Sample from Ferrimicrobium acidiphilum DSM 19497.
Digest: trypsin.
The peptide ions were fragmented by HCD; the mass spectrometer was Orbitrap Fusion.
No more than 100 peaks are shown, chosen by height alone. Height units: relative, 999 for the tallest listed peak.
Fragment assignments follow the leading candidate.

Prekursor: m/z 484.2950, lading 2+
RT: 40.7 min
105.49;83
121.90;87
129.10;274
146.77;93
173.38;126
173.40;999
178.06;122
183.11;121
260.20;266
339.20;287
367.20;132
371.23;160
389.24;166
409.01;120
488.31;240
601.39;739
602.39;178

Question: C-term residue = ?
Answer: That is lysine (K).

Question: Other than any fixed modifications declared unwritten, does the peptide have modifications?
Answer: Yes. On the peptide: cyclisation to pyroglutamate on the N-terminus.

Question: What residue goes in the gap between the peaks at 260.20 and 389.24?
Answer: The peaks are 129.04 apart, matching glutamate (E) with residue mass 129.04.

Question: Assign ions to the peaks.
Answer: y2 = 260.20 | y3 = 389.24 | y4 = 488.31 | y5 = 601.39 | b4 = 367.20 | y1-H2O = 129.10 | y3-H2O = 371.23 | a2 = 183.11 | a4 = 339.20 | y5 isotope = 602.39

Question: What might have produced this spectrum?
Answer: (-17.03)-QVGVLVELK, probability 99%